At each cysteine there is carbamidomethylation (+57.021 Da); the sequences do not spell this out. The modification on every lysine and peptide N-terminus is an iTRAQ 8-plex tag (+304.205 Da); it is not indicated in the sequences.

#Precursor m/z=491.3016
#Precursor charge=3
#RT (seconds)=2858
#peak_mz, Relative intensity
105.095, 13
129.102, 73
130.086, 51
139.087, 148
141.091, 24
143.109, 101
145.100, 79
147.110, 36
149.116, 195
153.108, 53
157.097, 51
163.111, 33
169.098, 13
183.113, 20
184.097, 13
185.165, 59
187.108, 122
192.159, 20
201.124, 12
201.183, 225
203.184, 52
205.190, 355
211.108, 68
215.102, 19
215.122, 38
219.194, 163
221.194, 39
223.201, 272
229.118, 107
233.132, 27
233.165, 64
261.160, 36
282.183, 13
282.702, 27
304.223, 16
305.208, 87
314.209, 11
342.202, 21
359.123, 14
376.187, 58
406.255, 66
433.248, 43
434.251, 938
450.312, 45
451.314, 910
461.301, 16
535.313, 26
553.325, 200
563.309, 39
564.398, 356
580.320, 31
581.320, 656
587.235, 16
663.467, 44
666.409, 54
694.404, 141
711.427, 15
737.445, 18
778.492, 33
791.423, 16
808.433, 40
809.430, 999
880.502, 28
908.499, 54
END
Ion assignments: y1 +K at 451.314, y2 +I at 564.398, y2^2 at 282.702, y3 +V at 663.467, y4 +D at 778.492, b1 +E at 434.251, b2 +F at 581.320, b3 +L at 694.404, b4 +D at 809.430, b5 +V at 908.499, b2-H2O at 563.309, b4-H2O at 791.423, a1 at 406.255, a2 at 553.325, a3 at 666.409, a5 at 880.502, DV-CO internal at 187.108, DV internal at 215.102, LD internal at 229.118, FL-CO internal at 233.165, FL internal at 261.160, FLD internal at 376.187, cleaved tag at 305.208
Candidate: EFLDVIK (very strong, 99%)
Modifications: only the fixed ones
Chemical formula: C55[13C]14H114N14[15N]2O18
Precursor error: -5.3 ppm
Intensity explained: 66%
Cleavages seen: 6 of 6
Measured neutral mass: 1470.883 Da

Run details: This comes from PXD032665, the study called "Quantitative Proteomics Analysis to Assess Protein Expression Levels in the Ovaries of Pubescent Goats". Source organism: Capra hircus. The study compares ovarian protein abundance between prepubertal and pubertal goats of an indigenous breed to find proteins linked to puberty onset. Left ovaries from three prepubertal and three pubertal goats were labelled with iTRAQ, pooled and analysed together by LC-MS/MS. Sample conditions: strain: Anhui white goat; material: ovary; itraq mix: prepubertal and pubertal ovaries. Proteolysis was carried out with trypsin. Run on Q Exactive HF.